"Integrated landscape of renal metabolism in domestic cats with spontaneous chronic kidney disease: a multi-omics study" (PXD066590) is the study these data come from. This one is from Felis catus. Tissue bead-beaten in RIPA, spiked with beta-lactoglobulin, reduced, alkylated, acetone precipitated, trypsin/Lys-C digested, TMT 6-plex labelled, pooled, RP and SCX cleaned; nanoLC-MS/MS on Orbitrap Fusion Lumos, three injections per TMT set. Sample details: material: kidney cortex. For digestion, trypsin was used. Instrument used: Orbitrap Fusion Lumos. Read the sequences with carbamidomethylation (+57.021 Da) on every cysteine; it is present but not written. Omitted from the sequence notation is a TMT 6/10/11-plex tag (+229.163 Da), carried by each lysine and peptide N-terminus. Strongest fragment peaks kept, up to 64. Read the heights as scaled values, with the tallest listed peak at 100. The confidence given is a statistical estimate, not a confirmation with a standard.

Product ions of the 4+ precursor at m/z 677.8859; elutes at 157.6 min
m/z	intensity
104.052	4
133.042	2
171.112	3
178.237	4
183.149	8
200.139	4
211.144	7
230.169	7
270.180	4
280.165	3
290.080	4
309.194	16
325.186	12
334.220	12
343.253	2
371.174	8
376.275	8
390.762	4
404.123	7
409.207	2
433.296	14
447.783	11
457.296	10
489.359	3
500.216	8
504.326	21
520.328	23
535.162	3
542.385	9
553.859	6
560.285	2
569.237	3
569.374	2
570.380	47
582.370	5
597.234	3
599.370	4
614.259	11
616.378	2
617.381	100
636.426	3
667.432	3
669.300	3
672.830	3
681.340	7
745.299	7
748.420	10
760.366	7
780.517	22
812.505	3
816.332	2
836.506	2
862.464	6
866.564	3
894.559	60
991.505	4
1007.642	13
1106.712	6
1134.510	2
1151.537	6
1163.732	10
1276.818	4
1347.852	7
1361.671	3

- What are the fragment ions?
  376.28  y(1)
433.30  y(2)
520.33  y(3)
617.38  y(4)
309.19  y(4)²⁺
748.42  y(5)
862.46  y(6)
991.51  y(7)
1151.54  y(8)
1361.67  y(10)
681.34  y(10)²⁺
343.25  b(1)
457.30  b(2)
570.38  b(3)
667.43  b(4)
780.52  b(5)
894.56  b(6)
1007.64  b(7)
1106.71  b(8)
1163.73  b(9)
1276.82  b(10)
1347.85  b(11)
599.37  y(4)-H2O
1134.51  y(8)-NH3
672.83  y(10)-NH3²⁺
542.39  a(3)
866.56  a(6)
171.11  int. GL
183.15  int. LP-CO
211.14  int. LP
270.18  int. IVG
290.08  int. CE
325.19  int. NLP
371.17  int. PLC
404.12  int. CEN
500.22  int. PLCE
535.16  int. CENM
614.26  int. PLCEN
745.30  int. PLCENM
104.05  imm M
133.04  imm C(cam)
230.17  whole tag

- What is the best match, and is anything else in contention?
  LNLPINIVGLAPLCENMPSGK, 99%

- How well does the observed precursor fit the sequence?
  By calculation the m/z is 677.8865, which means an error of -0.9 ppm.

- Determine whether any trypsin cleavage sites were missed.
  None were missed.

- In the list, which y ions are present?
  y1, y2, y3, y4, y5, y6, y7, y8 and y10.